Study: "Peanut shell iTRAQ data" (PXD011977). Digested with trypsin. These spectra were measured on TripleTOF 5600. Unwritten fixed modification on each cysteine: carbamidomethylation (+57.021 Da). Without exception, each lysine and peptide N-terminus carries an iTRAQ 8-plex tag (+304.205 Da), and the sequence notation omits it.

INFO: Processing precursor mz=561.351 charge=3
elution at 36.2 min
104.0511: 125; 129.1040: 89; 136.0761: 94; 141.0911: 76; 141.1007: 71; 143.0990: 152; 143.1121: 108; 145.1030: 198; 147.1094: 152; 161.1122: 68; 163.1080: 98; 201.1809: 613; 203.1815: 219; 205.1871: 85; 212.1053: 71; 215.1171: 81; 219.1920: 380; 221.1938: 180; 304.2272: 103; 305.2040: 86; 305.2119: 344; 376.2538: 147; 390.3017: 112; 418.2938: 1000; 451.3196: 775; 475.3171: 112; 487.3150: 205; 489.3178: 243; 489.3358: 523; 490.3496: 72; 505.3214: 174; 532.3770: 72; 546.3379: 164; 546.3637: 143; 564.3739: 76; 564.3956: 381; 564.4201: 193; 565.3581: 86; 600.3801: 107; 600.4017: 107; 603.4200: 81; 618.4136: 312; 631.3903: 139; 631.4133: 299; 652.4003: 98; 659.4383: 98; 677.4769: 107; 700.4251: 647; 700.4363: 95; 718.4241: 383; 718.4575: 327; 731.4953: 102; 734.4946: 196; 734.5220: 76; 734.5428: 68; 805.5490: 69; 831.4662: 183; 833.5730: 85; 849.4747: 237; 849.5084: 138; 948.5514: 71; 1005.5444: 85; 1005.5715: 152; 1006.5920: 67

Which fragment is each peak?
104.0511 (Imm-M); 305.2119 (cleaved tag); 390.3017 (a1); 418.2938 (b1); 451.3196 (y1); 489.3358 (b2); 532.3770 (a3); 564.3956 (y2); 631.4133 (b4); 677.4769 (y3); 700.4251 (b5-H2O); 734.4946 (y4); 831.4662 (b6-H2O); 833.5730 (y5); 849.4747 (b6); 948.5514 (b7); 1005.5715 (b8)

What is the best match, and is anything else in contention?
LAAASMVGILK
Conf.: confident
Other contenders: none found